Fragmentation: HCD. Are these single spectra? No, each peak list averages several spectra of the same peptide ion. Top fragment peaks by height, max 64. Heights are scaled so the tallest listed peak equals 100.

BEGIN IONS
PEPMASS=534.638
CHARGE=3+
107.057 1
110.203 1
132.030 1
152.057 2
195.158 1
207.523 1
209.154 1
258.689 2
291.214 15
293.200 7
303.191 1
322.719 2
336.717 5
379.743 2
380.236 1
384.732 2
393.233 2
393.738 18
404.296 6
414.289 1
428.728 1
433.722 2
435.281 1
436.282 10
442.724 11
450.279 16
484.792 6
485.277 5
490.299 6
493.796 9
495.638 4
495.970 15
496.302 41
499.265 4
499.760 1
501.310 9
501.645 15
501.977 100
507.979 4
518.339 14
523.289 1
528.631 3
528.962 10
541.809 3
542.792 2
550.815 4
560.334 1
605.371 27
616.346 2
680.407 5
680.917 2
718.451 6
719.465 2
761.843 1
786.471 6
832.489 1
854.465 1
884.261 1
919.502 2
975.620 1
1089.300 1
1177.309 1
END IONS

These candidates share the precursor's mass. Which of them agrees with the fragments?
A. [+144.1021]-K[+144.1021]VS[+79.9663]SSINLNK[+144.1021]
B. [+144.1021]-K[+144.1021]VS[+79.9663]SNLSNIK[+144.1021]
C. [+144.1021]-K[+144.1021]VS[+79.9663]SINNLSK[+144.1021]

The peptide is [+144.1021]-K[+144.1021]VS[+79.9663]SNLSNIK[+144.1021] (B).

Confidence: 95%
Runners-up: [+144.1021]-K[+144.1021]VSS[+79.9663]NLSNIK[+144.1021], probability 5%
Peak assignments, assuming the first: 501.977: p-98^3+, 605.371: y4, 393.738: b5-98^2+, 450.279: b6-98^2+, 291.214: y1, 518.339: y3, 442.724: b5^2+, 528.962: p-17^3+, 501.310: y3-17, 493.796: b7-98^2+, 293.200: b3-98^2+, 404.296: y2, 786.471: b5-98, 718.451: y5, 336.717: b4-98^2+, 550.815: b8-98^2+, 499.265: b6^2+, 528.631: p-18^3+, 719.465: y5 isotope, 542.792: b7^2+, 433.722: b5-18^2+, 258.689: b2^2+, 832.489: y6, 209.154: b1^2+, 499.760: b6^2+ isotope, 303.191: y4^2+